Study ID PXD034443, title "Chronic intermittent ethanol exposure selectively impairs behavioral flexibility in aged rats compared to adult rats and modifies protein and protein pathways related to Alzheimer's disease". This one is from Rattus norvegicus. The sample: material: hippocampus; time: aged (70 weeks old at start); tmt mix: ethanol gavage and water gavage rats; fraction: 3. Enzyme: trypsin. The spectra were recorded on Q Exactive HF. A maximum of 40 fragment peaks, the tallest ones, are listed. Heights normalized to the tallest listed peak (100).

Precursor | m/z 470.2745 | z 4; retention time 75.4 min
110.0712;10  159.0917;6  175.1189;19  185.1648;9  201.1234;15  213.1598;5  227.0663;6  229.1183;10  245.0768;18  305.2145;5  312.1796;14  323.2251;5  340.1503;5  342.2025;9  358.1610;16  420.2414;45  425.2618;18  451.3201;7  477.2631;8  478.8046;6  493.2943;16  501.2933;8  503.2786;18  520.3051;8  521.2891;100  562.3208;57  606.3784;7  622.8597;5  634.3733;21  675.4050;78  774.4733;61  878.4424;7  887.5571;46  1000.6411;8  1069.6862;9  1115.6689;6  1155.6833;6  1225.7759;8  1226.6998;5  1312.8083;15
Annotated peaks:
  175.12 y_1 +R
  312.18 y_2 +H
  425.26 y_3 +L
  562.32 y_4 +H
  675.41 y_5 +L
  774.47 y_6 +V
  887.56 y_7 +L
  1000.64 y_8 +I
  1115.67 y_9 +D
  622.86 y_10^2 +E
  420.24 b_1 +(+304.21)-D
  521.29 b_2 +T
  634.37 b_3 +I
  878.44 b_5 +ED
  1226.70 y_10-H2O
  503.28 b_2-H2O
  493.29 a_2
  606.38 a_3
  185.16 int. LV-CO
  201.12 int. DI-CO
  213.16 int. LV
  227.07 int. ED-H2O
  229.12 int. DI
  245.08 int. ED
  340.15 int. IED-H2O
  342.20 int. DIL
  358.16 int. IED
  501.29 int. LHLH
  110.07 imm H
  305.21 cleaved tag
Interpretation: (+304.21)-DTIEDILVLHLHR - confident
Mods: a TMTpro tag on the N-terminus
Calculated mass: 1877.0695 Da
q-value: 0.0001
Precursor neutral mass: 1877.069 Da